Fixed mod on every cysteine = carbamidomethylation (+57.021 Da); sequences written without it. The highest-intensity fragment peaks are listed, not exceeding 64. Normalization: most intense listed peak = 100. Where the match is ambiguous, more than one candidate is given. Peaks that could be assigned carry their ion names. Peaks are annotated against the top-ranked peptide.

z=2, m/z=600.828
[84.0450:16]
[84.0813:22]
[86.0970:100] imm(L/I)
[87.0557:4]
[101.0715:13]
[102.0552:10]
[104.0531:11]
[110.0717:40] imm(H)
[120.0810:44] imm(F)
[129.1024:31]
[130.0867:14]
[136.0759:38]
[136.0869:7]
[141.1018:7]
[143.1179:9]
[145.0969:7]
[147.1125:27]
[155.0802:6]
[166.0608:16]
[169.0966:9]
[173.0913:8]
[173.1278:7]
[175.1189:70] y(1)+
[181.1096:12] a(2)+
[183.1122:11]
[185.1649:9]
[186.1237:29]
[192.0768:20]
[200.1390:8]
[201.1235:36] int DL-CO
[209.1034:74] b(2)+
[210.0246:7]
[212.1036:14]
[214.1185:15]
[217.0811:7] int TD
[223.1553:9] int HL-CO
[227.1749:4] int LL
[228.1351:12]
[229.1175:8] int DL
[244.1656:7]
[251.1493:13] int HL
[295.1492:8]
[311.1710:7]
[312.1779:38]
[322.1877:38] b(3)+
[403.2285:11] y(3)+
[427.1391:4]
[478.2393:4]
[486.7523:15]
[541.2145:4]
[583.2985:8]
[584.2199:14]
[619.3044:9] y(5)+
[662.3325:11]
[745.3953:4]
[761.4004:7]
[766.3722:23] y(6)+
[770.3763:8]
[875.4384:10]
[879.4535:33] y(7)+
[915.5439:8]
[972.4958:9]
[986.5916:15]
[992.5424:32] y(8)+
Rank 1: AHLLFTDLDR
Probability correct: 60%
Other candidates: AHLLFTDIDR (prob. 25%)
Neutral mass: 1199.641 Da

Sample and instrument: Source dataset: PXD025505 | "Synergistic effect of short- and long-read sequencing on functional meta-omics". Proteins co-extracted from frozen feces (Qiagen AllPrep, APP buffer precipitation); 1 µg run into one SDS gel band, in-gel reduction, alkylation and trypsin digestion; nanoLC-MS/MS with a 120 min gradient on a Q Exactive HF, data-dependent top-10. Sample conditions: organism: human gut metagenome; material: feces; clinical group: healthy; extract: protein fraction from sequential DNA/RNA/protein extraction, in-gel tryptic digest. The digestion used trypsin. Tandem mass spectra were obtained on Q Exactive HF.